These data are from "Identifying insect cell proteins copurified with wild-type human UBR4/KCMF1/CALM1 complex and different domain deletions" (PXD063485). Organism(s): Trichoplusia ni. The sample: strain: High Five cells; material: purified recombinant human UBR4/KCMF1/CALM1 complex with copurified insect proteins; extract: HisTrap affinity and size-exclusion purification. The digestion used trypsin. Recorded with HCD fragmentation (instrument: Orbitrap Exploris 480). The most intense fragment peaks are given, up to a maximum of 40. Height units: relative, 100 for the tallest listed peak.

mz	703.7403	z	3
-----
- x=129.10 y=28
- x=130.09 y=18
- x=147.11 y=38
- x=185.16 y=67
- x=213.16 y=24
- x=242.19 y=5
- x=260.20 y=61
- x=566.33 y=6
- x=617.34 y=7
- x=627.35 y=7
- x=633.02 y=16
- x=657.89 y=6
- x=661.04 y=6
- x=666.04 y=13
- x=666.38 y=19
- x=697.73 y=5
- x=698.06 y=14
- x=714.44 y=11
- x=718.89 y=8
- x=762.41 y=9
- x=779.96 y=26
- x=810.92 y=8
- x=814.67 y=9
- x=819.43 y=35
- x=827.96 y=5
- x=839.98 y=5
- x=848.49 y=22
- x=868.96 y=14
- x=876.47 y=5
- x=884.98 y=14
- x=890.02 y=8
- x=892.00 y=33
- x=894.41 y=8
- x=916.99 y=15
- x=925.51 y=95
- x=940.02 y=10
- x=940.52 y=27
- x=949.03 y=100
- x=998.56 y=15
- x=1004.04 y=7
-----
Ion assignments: y16²⁺ 949.03; b16²⁺ 925.51; a2 185.16; y2 260.20; y1 147.11; y15²⁺ 892.00; y1-H2O 129.10; y16-NH3²⁺ 940.52; y13²⁺ 779.96; b2 213.16; y14²⁺ 848.49; y17³⁺ iso1 666.38; y1-NH3 130.09; y16³⁺ 633.02; y17²⁺ 998.56; b16-NH3²⁺ 916.99; precursor-NH3³⁺ 698.06; y17³⁺ 666.04; y12²⁺ 714.44; y16-H2O²⁺ 940.02; y11²⁺ 657.89; precursor-H2O³⁺ 697.73; y14-NH3²⁺ 839.98; y2-H2O 242.19
Peptide call: LVNSHMISRINLRISDIK
Posterior probability: 0.99
Runners-up: n/a
Mods: none
Molecular formula: C91H161N29O26S
Mass error: +4.9 ppm
Cleavages seen: 9 of 17
From protein: Protein purity of essence (LOC113494523, A0A7E5VK81)
Position in protein: 3592-3609